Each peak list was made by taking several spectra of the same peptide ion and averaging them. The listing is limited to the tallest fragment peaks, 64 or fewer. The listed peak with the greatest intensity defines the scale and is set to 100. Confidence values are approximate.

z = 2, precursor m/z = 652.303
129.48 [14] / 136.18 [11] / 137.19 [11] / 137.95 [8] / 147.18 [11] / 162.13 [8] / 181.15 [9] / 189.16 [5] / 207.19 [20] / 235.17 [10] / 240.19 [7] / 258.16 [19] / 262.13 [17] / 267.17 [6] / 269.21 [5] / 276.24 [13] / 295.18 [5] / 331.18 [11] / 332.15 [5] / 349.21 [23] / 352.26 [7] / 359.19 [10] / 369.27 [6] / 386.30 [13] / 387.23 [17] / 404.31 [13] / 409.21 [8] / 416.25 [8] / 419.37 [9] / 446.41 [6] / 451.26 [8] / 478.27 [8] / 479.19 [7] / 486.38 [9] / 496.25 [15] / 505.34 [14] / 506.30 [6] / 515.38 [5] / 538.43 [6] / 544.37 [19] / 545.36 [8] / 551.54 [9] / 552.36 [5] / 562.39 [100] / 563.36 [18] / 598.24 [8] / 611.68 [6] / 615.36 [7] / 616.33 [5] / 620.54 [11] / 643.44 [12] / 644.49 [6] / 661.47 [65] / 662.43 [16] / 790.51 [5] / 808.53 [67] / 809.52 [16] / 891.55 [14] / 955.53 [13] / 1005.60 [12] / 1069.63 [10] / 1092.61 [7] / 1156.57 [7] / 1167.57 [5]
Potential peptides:
#1 FSNM(ox)FVGTQEK (secure, 99%)
Elemental formula: C57H86N14O19S | Calculated monoisotopic mass: 1302.5914 Da | Share of listed intensity explained: 62% | Bonds covered: 10 of 10 | Order not shown by the fragments: none
Assigned peaks:
mz,ion
147.18,y1
207.19,a2
235.17,b2
258.16,y2-H2O
276.24,y2
331.18,b3-H2O
349.21,b3
386.30,y3-H2O
387.23,y3-NH3
404.31,y3
496.25,b4
505.34,y4
506.30,y4 M+1
544.37,y5-H2O
562.39,y5
563.36,y5 M+1
615.36,a5
661.47,y6
662.43,y6 M+1
790.51,y7-H2O
808.53,y7
809.52,y7 M+1
955.53,y8
1069.63,y9
1156.57,y10

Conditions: The origin of the sample is Zea mays. Precursor fragmentation: HCD. Fragment m/z values are accurate only to about 0.5.